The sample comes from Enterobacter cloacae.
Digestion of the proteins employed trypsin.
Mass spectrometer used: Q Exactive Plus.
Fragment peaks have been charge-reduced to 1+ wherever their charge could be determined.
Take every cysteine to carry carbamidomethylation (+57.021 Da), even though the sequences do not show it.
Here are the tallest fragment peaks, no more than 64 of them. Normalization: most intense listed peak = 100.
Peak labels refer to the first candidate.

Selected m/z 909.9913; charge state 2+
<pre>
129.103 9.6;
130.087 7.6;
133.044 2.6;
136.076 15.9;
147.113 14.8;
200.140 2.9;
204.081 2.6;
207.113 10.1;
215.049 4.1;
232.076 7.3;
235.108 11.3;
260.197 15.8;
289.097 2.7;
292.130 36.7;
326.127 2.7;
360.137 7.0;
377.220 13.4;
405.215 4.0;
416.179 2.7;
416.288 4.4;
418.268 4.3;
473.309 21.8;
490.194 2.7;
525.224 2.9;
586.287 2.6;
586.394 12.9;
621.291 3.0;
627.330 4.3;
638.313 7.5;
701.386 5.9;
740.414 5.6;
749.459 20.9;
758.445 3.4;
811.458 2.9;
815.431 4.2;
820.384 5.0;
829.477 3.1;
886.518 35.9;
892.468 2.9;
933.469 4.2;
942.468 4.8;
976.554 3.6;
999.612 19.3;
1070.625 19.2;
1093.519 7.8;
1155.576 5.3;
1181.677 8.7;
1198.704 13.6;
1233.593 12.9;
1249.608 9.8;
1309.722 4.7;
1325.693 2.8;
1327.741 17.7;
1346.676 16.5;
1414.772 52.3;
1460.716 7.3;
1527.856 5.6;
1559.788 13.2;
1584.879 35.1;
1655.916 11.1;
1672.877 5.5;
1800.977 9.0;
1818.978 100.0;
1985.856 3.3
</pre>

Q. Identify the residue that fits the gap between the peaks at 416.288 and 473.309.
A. Difference 57.021, in line with glycine (G) (residue mass 57.021).

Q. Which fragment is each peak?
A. 1818.978 -> p | 1414.772 -> y13 | 292.130 -> b3 | 886.518 -> y8 | 1584.879 -> y15 | 473.309 -> y5 | 749.459 -> y7 | 1327.741 -> y12 | 1346.676 -> b12 | 136.076 -> imm. Y | 260.197 -> y2 | 147.113 -> y1 | 1198.704 -> y11 | 377.220 -> a4 | 1559.788 -> b15 | 1233.593 -> b11 | 586.394 -> y6 | 235.108 -> b2 | 1655.916 -> y16 | 207.113 -> a2 | 129.103 -> y1-H2O | 1181.677 -> y11-NH3 | 130.087 -> y1-NH3 | 1460.716 -> b14 | 1527.856 -> y14 | 1672.877 -> b16 | 820.384 -> b8 | 1309.722 -> y12-H2O | 416.288 -> y4 | 933.469 -> b9 | 405.215 -> b4 | 621.291 -> b6 | 416.179 -> int. SEQA

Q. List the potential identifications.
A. YAGLSEQALHYIGGVIK, near certain

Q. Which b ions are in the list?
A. b2, b3, b4, b6, b8, b9, b11, b12, b14, b15 and b16.

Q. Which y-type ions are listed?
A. y1, y2, y4, y5, y6, y7, y8, y11, y12, y13, y14, y15 and y16.

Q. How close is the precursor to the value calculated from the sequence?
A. Taking 909.9911 as the calculated m/z, the error equals +0.3 ppm.